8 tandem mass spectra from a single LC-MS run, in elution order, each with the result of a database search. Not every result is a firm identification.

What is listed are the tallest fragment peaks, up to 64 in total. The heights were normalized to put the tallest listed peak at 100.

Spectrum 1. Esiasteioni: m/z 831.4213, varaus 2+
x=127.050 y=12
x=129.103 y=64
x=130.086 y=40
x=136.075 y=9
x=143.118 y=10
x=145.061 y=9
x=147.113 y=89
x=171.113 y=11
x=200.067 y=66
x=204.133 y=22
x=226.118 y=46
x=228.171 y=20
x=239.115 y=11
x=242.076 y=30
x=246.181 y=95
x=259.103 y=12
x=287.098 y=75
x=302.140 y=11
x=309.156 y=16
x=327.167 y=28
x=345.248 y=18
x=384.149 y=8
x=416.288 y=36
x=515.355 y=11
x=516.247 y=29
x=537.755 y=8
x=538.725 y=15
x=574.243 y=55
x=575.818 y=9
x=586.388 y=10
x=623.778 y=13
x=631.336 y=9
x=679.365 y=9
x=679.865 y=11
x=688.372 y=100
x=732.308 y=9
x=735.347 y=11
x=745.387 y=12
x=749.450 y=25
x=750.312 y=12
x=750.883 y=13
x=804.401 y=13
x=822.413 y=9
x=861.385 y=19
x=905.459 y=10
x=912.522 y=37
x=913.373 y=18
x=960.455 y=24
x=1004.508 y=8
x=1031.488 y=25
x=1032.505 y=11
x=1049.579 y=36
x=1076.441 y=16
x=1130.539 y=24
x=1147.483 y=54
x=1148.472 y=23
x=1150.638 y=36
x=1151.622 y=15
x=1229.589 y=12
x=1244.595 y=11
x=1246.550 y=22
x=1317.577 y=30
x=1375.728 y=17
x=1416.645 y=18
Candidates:
1. D[+57.0215]NPQTHYYAVAVVK, 0.75
2. [+57.0215]-DNPQTHYYAVAVVK, 0.10
These differ only in where the modification sits.
Annotation under the best match:
* 147.113 = y1 +K
* 246.181 = y2 +V
* 345.248 = y3 +V
* 416.288 = y4 +A
* 515.355 = y5 +V
* 586.388 = y6 +A
* 749.450 = y7 +Y
* 912.522 = y8 +Y
* 1049.579 = y9 +H
* 1150.638 = y10 +T
* 575.818 = y10 2+
* 1375.728 = y12 +PQ
* 688.372 = y12 2+
* 745.387 = y13 2+ +N
* 287.098 = b2 +D[+57.0215]N
* 384.149 = b3 +P
* 750.312 = b6 +QTH
* 913.373 = b7 +Y
* 1076.441 = b8 +Y
* 538.725 = b8 2+
* 1147.483 = b9 +A
* 574.243 = b9 2+
* 1246.550 = b10 +V
* 623.778 = b10 2+
* 1317.577 = b11 +A
* 1416.645 = b12 +V
* 129.103 = y1-H2O
* 130.086 = y1-NH3
* 228.171 = y2-H2O
* 631.336 = y11-NH3 2+
* 679.365 = y12-H2O 2+
* 679.865 = y12-NH3 2+
* 732.308 = b6-H2O
* 145.061 = a1
* 259.103 = a2
* 822.413 = precursor-H2O 2+
* 143.118 = int(AV-CO)
* 171.113 = int(AV)
* 226.118 = int(PQ)
* 239.115 = int(TH)
* 309.156 = int(PQT-H2O)
* 327.167 = int(PQT)
* 136.075 = imm. Y

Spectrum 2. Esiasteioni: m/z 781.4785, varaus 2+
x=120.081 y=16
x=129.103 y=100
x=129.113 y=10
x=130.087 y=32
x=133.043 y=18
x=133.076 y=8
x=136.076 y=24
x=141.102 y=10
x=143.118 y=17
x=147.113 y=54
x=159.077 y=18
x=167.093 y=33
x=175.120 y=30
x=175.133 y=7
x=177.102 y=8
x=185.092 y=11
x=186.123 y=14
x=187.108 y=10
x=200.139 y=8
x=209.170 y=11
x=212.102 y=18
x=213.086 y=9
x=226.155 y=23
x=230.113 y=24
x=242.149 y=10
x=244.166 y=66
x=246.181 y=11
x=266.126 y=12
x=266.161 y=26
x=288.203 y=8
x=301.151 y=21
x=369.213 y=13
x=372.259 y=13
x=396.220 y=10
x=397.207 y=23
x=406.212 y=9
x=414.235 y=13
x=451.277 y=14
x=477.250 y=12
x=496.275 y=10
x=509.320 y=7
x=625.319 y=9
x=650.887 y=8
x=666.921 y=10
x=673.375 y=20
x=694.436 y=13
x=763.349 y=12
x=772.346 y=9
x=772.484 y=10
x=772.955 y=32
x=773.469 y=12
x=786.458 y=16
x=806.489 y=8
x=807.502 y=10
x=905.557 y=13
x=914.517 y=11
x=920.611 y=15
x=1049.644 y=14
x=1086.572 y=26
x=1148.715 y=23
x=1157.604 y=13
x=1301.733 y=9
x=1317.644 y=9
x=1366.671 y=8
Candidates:
1. QTALVELLK[+57.0215]HKPK, 0.65
2. QTALVELLKH[+57.0215]KPK, 0.10
3. something unlisted, 0.25
These differ only in where the modification sits.
Annotation under the best match:
* 147.113 = y1 +K
* 244.166 = y2 +P
* 372.259 = y3 +K
* 509.320 = y4 +H
* 694.436 = y5 +K[+57.0215]
* 920.611 = y7 +LL
* 1049.644 = y8 +E
* 1148.715 = y9 +V
* 666.921 = y11 2+ +AL
* 230.113 = b2 +QT
* 301.151 = b3 +A
* 414.235 = b4 +L
* 129.103 = y1-H2O
* 130.087 = y1-NH3
* 226.155 = y2-H2O
* 212.102 = b2-H2O
* 213.086 = b2-NH3
* 396.220 = b4-H2O
* 397.207 = b4-NH3
* 496.275 = b5-NH3
* 625.319 = b6-NH3
* 650.887 = b11-H2O 2+
* 772.955 = precursor-NH3 2+
* 266.161 = int(HK)
* 451.277 = int(K[+57.0215]HK)

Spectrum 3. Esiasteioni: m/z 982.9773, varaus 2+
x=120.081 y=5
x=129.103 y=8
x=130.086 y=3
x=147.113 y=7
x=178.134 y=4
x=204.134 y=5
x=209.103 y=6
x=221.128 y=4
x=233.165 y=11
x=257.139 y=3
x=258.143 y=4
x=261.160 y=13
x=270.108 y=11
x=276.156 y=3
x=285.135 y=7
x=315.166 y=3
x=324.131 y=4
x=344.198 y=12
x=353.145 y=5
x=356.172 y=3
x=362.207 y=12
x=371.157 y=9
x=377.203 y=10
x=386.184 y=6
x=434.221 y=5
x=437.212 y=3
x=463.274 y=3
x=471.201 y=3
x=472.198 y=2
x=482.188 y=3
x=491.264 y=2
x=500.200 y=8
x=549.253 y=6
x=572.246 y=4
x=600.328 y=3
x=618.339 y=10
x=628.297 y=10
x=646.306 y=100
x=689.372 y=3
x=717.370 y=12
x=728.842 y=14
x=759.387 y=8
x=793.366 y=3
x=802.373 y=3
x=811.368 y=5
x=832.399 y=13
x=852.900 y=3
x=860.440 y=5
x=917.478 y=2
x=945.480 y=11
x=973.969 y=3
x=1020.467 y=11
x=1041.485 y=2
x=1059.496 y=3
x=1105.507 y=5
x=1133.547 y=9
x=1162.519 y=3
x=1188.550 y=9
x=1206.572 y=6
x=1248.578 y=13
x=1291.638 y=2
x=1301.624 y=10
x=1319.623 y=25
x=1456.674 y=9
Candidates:
1. LFTFHADIC[+57.0215]TLPD[+57.0215]TEK, 0.70
2. something unlisted, 0.30
Annotation:
* 147.113 = y1 +K
* 276.156 = y2 +E
* 377.203 = y3 +T
* 549.253 = y4 +D[+57.0215]
* 646.306 = y5 +P
* 759.387 = y6 +L
* 860.440 = y7 +T
* 1020.467 = y8 +C[+57.0215]
* 1133.547 = y9 +I
* 1248.578 = y10 +D
* 1456.674 = y12 +HA
* 728.842 = y12 2+
* 802.373 = y13 2+ +F
* 852.900 = y14 2+ +T
* 261.160 = b2 +LF
* 362.207 = b3 +T
* 717.370 = b6 +FHA
* 832.399 = b7 +D
* 945.480 = b8 +I
* 1105.507 = b9 +C[+57.0215]
* 1206.572 = b10 +T
* 129.103 = y1-H2O
* 130.086 = y1-NH3
* 258.143 = y2-H2O
* 628.297 = y5-H2O
* 793.366 = y13-H2O 2+
* 344.198 = b3-H2O
* 491.264 = b4-H2O
* 1188.550 = b10-H2O
* 1301.624 = b11-H2O
* 233.165 = a2
* 689.372 = a6
* 973.969 = precursor-H2O 2+
* 209.103 = int(HA)
* 257.139 = int(FH-CO)
* 270.108 = int(PD[+57.0215])
* 285.135 = int(FH)
* 324.131 = int(HAD)
* 353.145 = int(PD[+57.0215]T-H2O)
* 356.172 = int(FHA)
* 371.157 = int(PD[+57.0215]T)
* 386.184 = int(TFH)
* 437.212 = int(HADI)
* 471.201 = int(FHAD)
* 500.200 = int(PD[+57.0215]TE)
* 120.081 = imm. F

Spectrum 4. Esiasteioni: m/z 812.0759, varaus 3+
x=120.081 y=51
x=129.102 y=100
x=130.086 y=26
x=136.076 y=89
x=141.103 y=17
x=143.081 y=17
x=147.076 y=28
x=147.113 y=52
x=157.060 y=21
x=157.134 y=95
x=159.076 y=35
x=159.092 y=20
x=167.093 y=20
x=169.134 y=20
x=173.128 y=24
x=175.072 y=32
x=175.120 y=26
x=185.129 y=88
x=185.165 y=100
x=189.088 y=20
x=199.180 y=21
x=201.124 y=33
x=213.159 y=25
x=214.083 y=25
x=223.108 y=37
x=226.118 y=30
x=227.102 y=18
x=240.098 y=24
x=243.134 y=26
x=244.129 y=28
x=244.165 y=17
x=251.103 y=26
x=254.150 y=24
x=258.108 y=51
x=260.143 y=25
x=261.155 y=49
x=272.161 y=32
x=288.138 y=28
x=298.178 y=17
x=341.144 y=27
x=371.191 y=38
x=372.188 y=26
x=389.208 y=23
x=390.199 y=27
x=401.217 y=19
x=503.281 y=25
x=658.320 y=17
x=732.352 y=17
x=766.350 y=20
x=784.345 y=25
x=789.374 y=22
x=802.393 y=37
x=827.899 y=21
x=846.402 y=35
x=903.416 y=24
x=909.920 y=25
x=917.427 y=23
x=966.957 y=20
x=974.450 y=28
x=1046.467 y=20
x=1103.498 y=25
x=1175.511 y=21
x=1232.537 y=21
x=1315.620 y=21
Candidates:
1. LASYLDKVQALEEANND[+57.0215]LENK, 0.30
2. LASYLDKVQALEE[+57.0215]ANNDLENK, 0.20
3. LASYLDKVQALE[+57.0215]EANNDLENK, 0.10
4. LASYLD[+57.0215]KVQALEEANNDLENK, 0.10
5. something unlisted, 0.30
These differ only in where the modification sits.
Annotation under the best match:
* 147.113 = y1 +K
* 261.155 = y2 +N
* 390.199 = y3 +E
* 503.281 = y4 +L
* 789.374 = y6 +ND[+57.0215]
* 903.416 = y7 +N
* 974.450 = y8 +A
* 1103.498 = y9 +E
* 1232.537 = y10 +E
* 185.129 = b2 +LA
* 272.161 = b3 +S
* 129.102 = y1-H2O
* 130.086 = y1-NH3
* 244.129 = y2-NH3
* 372.188 = y3-H2O
* 254.150 = b3-H2O
* 157.134 = a2
* 244.165 = a3
* 136.076 = imm. Y

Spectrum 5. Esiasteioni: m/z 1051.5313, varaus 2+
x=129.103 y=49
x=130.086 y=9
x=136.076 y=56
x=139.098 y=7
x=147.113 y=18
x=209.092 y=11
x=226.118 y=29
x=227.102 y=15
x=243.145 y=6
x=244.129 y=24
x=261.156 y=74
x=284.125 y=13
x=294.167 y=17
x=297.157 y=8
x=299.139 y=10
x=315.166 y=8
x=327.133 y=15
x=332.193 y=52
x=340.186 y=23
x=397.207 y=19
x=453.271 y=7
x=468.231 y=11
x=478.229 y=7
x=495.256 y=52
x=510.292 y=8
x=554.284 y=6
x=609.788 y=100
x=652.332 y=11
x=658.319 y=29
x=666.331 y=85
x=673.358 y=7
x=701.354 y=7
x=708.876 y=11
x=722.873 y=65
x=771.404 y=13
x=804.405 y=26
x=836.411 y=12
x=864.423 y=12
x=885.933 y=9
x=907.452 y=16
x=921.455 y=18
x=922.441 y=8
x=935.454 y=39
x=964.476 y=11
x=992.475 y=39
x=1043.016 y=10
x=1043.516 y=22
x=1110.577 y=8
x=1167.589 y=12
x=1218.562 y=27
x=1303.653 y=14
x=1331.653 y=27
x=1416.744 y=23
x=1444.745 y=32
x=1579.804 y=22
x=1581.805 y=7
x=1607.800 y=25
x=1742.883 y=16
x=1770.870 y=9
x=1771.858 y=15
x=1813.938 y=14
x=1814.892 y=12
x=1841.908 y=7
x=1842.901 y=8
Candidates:
1. RHPYFYAPE[+57.0215]LLYYANK, 0.75
2. something unlisted, 0.25
Annotation:
* 147.113 = y1 +K
* 261.156 = y2 +N
* 332.193 = y3 +A
* 495.256 = y4 +Y
* 658.319 = y5 +Y
* 771.404 = y6 +L
* 294.167 = b2 +RH
* 554.284 = b4 +PY
* 701.354 = b5 +F
* 864.423 = b6 +Y
* 935.454 = b7 +A
* 1218.562 = b9 +PE[+57.0215]
* 609.788 = b9 2+
* 1331.653 = b10 +L
* 666.331 = b10 2+
* 1444.745 = b11 +L
* 722.873 = b11 2+
* 1607.800 = b12 +Y
* 804.405 = b12 2+
* 1770.870 = b13 +Y
* 885.933 = b13 2+
* 1841.908 = b14 +A
* 921.455 = b14 2+
* 129.103 = y1-H2O
* 130.086 = y1-NH3
* 243.145 = y2-H2O
* 244.129 = y2-NH3
* 315.166 = y3-NH3
* 478.229 = y4-NH3
* 964.476 = y15-H2O 2+
* 673.358 = a5
* 907.452 = a7
* 1303.653 = a10
* 1416.744 = a11
* 1579.804 = a12
* 1043.016 = precursor-NH3 2+
* 284.125 = int(PE[+57.0215])
* 299.139 = int(YY-CO)
* 327.133 = int(YY)
* 397.207 = int(PE[+57.0215]L)
* 510.292 = int(PE[+57.0215]LL)
* 136.076 = imm. Y
* 1043.516 = precursor-NH3 2+ iso1
* 1771.858 = b13 iso1
* 1842.901 = b14 iso1

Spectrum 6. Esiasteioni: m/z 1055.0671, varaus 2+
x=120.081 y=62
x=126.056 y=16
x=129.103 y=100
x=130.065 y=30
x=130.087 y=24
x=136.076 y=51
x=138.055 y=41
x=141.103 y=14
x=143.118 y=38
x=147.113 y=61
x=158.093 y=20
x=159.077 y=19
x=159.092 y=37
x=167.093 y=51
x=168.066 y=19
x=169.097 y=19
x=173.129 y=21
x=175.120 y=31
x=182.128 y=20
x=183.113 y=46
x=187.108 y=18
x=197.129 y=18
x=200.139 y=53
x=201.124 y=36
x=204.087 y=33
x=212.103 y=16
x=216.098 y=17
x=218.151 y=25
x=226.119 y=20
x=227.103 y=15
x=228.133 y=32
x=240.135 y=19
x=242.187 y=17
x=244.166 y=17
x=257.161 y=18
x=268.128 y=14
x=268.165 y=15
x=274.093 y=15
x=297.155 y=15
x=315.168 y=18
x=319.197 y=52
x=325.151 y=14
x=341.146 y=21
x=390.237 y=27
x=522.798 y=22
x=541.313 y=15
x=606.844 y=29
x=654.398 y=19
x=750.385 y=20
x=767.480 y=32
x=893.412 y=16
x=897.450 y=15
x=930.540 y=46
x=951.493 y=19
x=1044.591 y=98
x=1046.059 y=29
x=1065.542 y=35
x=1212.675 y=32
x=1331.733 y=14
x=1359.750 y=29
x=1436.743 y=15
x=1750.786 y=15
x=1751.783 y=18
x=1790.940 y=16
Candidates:
1. VRVE[+57.0215]LLYNPAFC[+57.0215]SLATAK, 0.60
2. [+57.0215]-VRVELLYNPAFC[+57.0215]SLATAK, 0.05
3. something unlisted, 0.35
These differ only in where the modification sits.
Annotation under the best match:
* 147.113 = y1 +K
* 218.151 = y2 +A
* 319.197 = y3 +T
* 390.237 = y4 +A
* 750.385 = y7 +C[+57.0215]SL
* 897.450 = y8 +F
* 1065.542 = y10 +PA
* 541.313 = b4
* 654.398 = b5 +L
* 767.480 = b6 +L
* 930.540 = b7 +Y
* 1044.591 = b8 +N
* 1212.675 = b10 +PA
* 606.844 = b10 2+
* 1359.750 = b11 +F
* 1790.940 = b15
* 129.103 = y1-H2O
* 130.087 = y1-NH3
* 200.139 = y2-H2O
* 201.124 = y2-NH3
* 1046.059 = precursor-H2O 2+
* 141.103 = int(PA-CO)
* 169.097 = int(PA)
* 212.103 = int(NP)
* 120.081 = imm. F
* 136.076 = imm. Y

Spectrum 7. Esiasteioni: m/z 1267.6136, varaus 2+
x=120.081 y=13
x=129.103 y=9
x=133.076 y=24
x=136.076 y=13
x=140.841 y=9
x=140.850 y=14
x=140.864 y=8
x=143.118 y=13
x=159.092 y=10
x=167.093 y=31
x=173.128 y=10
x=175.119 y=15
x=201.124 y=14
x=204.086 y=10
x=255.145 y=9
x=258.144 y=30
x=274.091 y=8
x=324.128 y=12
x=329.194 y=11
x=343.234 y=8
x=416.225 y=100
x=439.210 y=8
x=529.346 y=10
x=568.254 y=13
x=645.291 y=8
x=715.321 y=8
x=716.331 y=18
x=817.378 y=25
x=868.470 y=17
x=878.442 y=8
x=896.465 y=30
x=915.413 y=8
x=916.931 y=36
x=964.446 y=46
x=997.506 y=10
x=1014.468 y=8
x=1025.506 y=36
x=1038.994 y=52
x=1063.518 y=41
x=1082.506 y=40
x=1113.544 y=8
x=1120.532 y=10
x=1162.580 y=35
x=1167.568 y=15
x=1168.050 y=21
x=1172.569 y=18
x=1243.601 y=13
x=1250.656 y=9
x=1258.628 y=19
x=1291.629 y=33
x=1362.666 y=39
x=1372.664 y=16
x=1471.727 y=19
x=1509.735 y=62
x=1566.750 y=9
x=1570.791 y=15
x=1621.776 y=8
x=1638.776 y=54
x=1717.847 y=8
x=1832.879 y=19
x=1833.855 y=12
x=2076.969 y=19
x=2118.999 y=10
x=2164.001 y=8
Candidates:
1. SLGISPFH[+57.0215]EFAEVVFTANDSGPR, 0.40
2. something unlisted, 0.60
Annotation:
* 175.119 = y1 +R
* 329.194 = y3 +GP
* 416.225 = y4 +S
* 645.291 = y6 +ND
* 716.331 = y7 +A
* 817.378 = y8 +T
* 964.446 = y9 +F
* 1063.518 = y10 +V
* 1162.580 = y11 +V
* 1291.629 = y12 +E
* 1362.666 = y13 +A
* 1509.735 = y14 +F
* 1638.776 = y15 +E
* 1832.879 = y16 +H[+57.0215]
* 916.931 = y16 2+
* 2076.969 = y18 +PF
* 1038.994 = y18 2+
* 2164.001 = y19 +S
* 1082.506 = y19 2+
* 1167.568 = y21 2+ +GI
* 201.124 = b2 +SL
* 258.144 = b3 +G
* 896.465 = b8
* 1025.506 = b9 +E
* 1172.569 = b10 +F
* 1243.601 = b11 +A
* 1372.664 = b12 +E
* 1471.727 = b13 +V
* 1570.791 = b14 +V
* 1717.847 = b15 +F
* 2118.999 = b19
* 255.145 = y2-NH3
* 1621.776 = y15-NH3
* 878.442 = b8-H2O
* 173.128 = a2
* 868.470 = a8
* 997.506 = a9
* 1258.628 = precursor-H2O 2+
* 324.128 = int(H[+57.0215]E)
* 439.210 = int(PFH[+57.0215])
* 568.254 = int(PFH[+57.0215]E)
* 715.321 = int(PFH[+57.0215]EF)
* 120.081 = imm. F

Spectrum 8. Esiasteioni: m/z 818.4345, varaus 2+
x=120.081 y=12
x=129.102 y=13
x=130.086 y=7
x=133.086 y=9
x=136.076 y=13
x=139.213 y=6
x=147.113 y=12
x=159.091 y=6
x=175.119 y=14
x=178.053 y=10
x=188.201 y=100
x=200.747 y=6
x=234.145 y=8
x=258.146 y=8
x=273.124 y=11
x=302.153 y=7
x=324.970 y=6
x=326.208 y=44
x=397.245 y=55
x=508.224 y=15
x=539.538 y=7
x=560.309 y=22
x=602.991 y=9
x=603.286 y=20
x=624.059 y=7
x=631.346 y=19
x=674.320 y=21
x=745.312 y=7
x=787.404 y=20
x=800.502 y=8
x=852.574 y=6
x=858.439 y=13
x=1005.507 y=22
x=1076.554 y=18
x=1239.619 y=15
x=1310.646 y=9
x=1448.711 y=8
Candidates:
1. [+27.9949]-ALLAYAFALAGNQER, 0.90
Annotation:
* 175.119 = y1 +R
* 603.286 = y5
* 674.320 = y6 +A
* 787.404 = y7 +L
* 858.439 = y8 +A
* 1005.507 = y9 +F
* 1076.554 = y10 +A
* 1239.619 = y11 +Y
* 1310.646 = y12 +A
* 326.208 = b3 +[+27.9949]-ALL
* 397.245 = b4 +A
* 560.309 = b5 +Y
* 631.346 = b6 +A
* 120.081 = imm. F
* 136.076 = imm. Y

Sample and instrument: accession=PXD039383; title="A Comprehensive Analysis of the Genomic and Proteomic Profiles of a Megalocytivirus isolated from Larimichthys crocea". Sample origin: Megalocytivirus sp. Lysis in urea/SDS buffer, reduction with DTT, alkylation with iodoacetamide, acetone precipitation, trypsin digestion, C18 desalting; nanoLC C18 with Q Exactive HF, data-dependent acquisition, m/z 350-1500. Sample conditions: strain: FD201807; material: supernatant of virus-infected cells; genome: OQ475017. The protease here was trypsin. Spectra from Q Exactive HF, fragmentation method HCD.